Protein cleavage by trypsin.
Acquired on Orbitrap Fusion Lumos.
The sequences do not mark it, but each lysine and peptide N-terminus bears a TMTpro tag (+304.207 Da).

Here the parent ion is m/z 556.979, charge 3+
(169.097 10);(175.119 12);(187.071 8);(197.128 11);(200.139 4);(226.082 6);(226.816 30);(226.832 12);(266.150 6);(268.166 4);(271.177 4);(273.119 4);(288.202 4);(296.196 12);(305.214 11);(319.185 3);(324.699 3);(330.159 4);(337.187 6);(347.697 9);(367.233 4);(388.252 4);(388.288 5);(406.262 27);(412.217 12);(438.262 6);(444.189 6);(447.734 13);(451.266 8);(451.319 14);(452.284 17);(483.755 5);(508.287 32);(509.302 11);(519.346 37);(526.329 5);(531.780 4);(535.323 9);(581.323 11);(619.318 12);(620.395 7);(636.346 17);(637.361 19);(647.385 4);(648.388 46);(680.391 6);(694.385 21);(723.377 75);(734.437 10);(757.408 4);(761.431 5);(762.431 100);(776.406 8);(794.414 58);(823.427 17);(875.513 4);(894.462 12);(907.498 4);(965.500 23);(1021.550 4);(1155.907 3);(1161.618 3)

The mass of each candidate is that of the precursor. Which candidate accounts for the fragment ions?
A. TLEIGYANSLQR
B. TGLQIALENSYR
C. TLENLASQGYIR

TLENLASQGYIR, listed as C. The counts of b and y ions that match are 5 for A, 3 for B and 14 for C.

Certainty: 99%
What each peak is: 175.12: y1; 288.20: y2; 451.27: y3; 508.29: y4; 636.35: y5; 723.38: y6; 794.41: y7; 907.50: y8; 1021.55: y9; 406.26: b1; 519.35: b2; 648.39: b3; 762.43: b4; 875.51: b5; 271.18: y2-NH3; 619.32: y5-NH3; 776.41: y7-H2O; 620.40: a3; 734.44: a4; 273.12: internal-SQG; 305.21: whole tag